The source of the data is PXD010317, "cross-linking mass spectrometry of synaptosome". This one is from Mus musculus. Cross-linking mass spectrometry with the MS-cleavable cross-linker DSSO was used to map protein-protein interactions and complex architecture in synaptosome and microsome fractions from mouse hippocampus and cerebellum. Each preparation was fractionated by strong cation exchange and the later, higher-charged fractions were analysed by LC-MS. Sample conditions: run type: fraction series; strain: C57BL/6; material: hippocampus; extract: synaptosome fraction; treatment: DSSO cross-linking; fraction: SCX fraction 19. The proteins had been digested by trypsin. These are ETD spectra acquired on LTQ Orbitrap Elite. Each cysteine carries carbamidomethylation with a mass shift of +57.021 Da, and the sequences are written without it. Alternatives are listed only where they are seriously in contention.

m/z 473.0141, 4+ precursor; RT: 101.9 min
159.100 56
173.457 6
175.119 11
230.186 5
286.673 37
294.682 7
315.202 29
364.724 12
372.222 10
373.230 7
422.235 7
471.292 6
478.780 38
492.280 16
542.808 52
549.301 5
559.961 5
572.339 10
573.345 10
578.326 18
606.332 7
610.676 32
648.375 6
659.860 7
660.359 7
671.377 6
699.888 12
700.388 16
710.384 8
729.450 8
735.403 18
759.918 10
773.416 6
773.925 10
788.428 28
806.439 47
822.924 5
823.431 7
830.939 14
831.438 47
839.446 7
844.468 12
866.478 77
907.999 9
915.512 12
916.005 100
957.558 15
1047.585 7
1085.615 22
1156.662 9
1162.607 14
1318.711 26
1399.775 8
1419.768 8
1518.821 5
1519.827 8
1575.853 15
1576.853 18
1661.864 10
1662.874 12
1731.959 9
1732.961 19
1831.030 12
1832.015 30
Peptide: LVDFGVSAQLDRTVGRR
Conf.: very strong
Molecular formula: C81H137N27O25
Monoisotopic mass: 1888.0279 Da
Mass error: -0.3 ppm
Share of listed intensity explained: 71%
Stretches of unproven order: L1-V2
Peak annotations:
159.100 56 z1+
173.457 6 ?
175.119 11 y1+
230.186 5 c2+
286.673 37 z5++
294.682 7 ?
315.202 29 z2+
364.724 12 z6++
372.222 10 z3+
373.230 7 z3+H+
422.235 7 z7++
471.292 6 z4+
478.780 38 z8++
492.280 16 c4+
542.808 52 z9++
549.301 5 c5+
559.961 5 ?
572.339 10 z5+
573.345 10 z5+H+
578.326 18 z10++
606.332 7 ?
610.676 32 ?
648.375 6 c6+
659.860 7 c12++
660.359 7 c12++ isotope
671.377 6 z12++
699.888 12 z13++
700.388 16 z13++ isotope
710.384 8 c13++
729.450 8 z6+H+
735.403 18 c7+
759.918 10 c14++
773.416 6 z14++
773.925 10 z14++ isotope
788.428 28 c15++
806.439 47 c8+
822.924 5 ?
823.431 7 ?
830.939 14 z15++
831.438 47 ?
839.446 7 ?
844.468 12 ?
866.478 77 c16++
907.999 9 ?
915.512 12 ?
916.005 100 ?
957.558 15 z8+H+
1047.585 7 c10+
1085.615 22 z9+H+
1156.662 9 z10+H+
1162.607 14 c11+
1318.711 26 c12+
1399.775 8 z13+H+
1419.768 8 c13+
1518.821 5 c14+
1519.827 8 c14+ isotope
1575.853 15 c15+
1576.853 18 c15+ isotope
1661.864 10 z15+H+
1662.874 12 z15+H+ isotope
1731.959 9 c16+
1732.961 19 ?
1831.030 12 ?
1832.015 30 ?